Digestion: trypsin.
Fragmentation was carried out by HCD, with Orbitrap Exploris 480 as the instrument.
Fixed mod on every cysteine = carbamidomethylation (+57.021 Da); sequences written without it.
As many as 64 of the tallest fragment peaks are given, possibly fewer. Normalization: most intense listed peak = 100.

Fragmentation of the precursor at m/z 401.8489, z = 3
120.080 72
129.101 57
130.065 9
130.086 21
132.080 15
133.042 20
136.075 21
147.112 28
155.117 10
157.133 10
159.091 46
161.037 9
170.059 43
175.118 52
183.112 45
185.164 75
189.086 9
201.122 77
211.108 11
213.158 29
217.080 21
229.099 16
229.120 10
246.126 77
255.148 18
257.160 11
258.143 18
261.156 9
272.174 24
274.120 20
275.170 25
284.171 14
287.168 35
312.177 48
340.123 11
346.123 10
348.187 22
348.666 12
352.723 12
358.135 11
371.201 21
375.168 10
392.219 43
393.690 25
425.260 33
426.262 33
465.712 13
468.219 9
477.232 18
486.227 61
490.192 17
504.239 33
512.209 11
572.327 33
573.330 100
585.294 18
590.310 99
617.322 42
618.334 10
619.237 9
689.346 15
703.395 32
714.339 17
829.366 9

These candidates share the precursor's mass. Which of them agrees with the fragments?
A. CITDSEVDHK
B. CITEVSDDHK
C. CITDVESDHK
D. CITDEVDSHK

Choose D, CITDEVDSHK. b and y ions that find a matching peak: 8 for A, 6 for B, 9 for C and 12 for D.

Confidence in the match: 0.99
Peaks accounted for: 147.112 = y1 | 284.171 = y2 | 371.201 = y3 | 486.227 = y4 | 585.294 = y5 | 714.339 = y6 | 829.366 = y7 | 465.712 = y8++ | 274.120 = b2 | 375.168 = b3 | 490.192 = b4 | 619.237 = b5 | 129.101 = y1-H2O | 130.086 = y1-NH3 | 468.219 = y4-H2O | 348.666 = y6-H2O++ | 133.042 = a1 | 246.126 = a2 | 340.123 = DSH internal | 346.123 = TDE internal